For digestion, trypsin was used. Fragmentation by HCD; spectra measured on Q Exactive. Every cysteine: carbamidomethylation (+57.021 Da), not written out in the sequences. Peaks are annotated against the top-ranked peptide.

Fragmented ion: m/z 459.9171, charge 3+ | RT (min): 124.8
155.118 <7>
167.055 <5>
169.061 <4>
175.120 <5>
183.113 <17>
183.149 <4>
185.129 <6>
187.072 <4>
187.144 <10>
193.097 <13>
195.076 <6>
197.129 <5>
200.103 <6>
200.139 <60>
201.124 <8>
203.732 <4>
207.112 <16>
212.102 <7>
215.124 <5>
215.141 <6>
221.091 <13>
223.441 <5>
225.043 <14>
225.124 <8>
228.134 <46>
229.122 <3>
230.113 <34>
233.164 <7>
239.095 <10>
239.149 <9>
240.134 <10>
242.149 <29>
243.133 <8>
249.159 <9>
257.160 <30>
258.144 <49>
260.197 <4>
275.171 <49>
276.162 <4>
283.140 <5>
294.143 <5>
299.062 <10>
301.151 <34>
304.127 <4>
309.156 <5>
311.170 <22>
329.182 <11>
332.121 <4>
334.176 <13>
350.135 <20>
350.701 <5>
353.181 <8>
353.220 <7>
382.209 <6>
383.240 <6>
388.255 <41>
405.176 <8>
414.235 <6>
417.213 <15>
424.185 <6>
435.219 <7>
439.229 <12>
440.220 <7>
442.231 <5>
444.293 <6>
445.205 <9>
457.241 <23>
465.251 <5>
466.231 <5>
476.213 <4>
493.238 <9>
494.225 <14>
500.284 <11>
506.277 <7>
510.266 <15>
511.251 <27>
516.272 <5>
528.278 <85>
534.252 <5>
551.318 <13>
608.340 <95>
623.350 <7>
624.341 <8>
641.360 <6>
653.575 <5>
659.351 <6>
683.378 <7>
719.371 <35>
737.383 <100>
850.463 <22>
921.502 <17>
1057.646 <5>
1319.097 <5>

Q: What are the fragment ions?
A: {"y2+ +QK": 275.171, "y3+ +I": 388.255, "y4+ +Y": 551.318, "y4++": 276.162, "y5+ +G": 608.340, "y6+ +E": 737.383, "y7+ +L": 850.463, "y8+ +A": 921.502, "b2+ +NL": 228.134, "b3+ +T": 329.182, "b4+ +Q": 457.241, "b5+ +A": 528.278, "b6+ +L": 641.360, "y2-H2O+": 257.160, "y2-NH3+": 258.144, "y6-H2O+": 719.371, "b3-H2O+": 311.170, "b4-H2O+": 439.229, "b5-H2O+": 510.266, "b5-NH3+": 511.251, "b6-H2O+": 623.350, "b6-NH3+": 624.341, "a2+": 200.139, "a5+": 500.284, "internal EG-H2O": 169.061, "internal AL": 185.129, "internal EG": 187.072, "internal LT-CO": 187.144, "internal GY-CO": 193.097, "internal LT-H2O": 197.129, "internal QA": 200.103, "internal TQ-H2O": 212.102, "internal LT": 215.141, "internal GY": 221.091, "internal LE-H2O": 225.124, "internal TQ": 230.113, "internal IQ": 242.149, "internal LE": 243.133, "internal TQA-H2O": 283.140, "internal TQA": 301.151, "internal GYI": 334.176, "internal EGY": 350.135, "internal LTQA": 414.235, "internal QALE": 442.231}

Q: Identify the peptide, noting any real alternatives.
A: NLTQALEGYIQK (99%)

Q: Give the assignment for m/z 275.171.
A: The signal at m/z 275.171 corresponds to y2+, namely the last 2 residues (QK), charge 1+.

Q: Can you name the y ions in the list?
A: y2, y3, y4, y5, y6, y7 and y8.

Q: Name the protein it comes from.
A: Uncharacterized protein aq_2088 (aq_2088, O67861), residues 28 to 39.

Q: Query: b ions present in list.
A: b2, b3, b4, b5 and b6.